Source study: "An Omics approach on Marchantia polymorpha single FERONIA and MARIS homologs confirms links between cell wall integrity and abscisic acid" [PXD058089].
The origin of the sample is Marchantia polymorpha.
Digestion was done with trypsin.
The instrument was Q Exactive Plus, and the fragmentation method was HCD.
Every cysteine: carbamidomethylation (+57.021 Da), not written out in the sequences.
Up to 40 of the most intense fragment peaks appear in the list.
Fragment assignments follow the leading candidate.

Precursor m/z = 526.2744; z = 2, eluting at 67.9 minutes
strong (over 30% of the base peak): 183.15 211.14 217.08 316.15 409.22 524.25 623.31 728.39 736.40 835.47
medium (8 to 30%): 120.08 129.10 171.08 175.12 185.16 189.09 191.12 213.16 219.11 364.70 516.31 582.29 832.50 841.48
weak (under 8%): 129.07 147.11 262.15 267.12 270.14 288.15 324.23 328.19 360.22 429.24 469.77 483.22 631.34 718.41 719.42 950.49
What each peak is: y1 (175.12), y2 (262.15), y3 (409.22), y4 (524.25), y5 (623.31), y6 (736.40), y7 (835.47), y8 (950.49), b2 (217.08), b3 (316.15), b4 (429.24), a2 (189.09), a3 (288.15), int(VI-28) (185.16), int(VI) (213.16), int(DVI) (328.19), immonium F (120.08)
Likeliest peptide: TDVIVDFSR (near certain)
Modified residues: none; Elemental formula: C46H74N12O16; Precursor error: -0.3 ppm; Explained intensity: 60%; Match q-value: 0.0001; Protein: Plastocyanin-like domain-containing protein (AXG93_2506s1070, A0A176VXY4); Residues: 350-358; Measured neutral mass: 1050.534 Da; Order not fixed by the main ion series: none
Likely interfering peptide: LPIPDGVNVK/2 at m/z 526.31, with y1 (147.11), b2 (211.14), b3 (324.23), y3 (360.22), y5 (516.31), y6 (631.34), y7 (728.39), y8 (841.48)